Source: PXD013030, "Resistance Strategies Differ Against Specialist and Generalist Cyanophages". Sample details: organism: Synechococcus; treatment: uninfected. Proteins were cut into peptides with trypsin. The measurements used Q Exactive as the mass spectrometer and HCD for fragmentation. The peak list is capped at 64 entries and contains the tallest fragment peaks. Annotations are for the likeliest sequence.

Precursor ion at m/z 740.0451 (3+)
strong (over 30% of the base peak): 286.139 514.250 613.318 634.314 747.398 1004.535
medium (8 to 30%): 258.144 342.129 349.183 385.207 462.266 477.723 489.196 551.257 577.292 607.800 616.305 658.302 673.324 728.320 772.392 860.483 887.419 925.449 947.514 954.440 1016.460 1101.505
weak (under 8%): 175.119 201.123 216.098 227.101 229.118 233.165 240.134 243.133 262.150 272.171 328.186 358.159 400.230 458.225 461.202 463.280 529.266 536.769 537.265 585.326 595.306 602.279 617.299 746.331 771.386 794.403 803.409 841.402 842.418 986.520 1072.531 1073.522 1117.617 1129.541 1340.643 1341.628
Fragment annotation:
175.12 → y1
262.15 → y2
349.18 → y3
462.27 → y4
577.29 → y5
634.31 → y6
747.40 → y7
860.48 → y8
947.51 → y9
1004.54 → y10
1117.62 → y11
803.41 → y15 2+
286.14 → b2
385.21 → b3
514.25 → b4
613.32 → b5
954.44 → b8
1101.51 → b9
616.31 → y6-H2O
986.52 → y10-H2O
794.40 → y15-H2O 2+
595.31 → b5-H2O
1340.64 → b12-H2O
258.14 → a2
585.33 → a5
201.12 → internal-SI
227.10 → internal-PE
229.12 → internal-EV
328.19 → internal-VEV
342.13 → internal-PED
358.16 → internal-EVE
489.20 → internal-PEDF
602.28 → internal-PEDFL
Ranked matches:
  (cam)-VEVEVPEDFLGSIIGDLSSR (prob. 0.60)
  VE(cam)VEVPEDFLGSIIGDLSSR (prob. 0.10)
Neutral mass: 2217.113 Da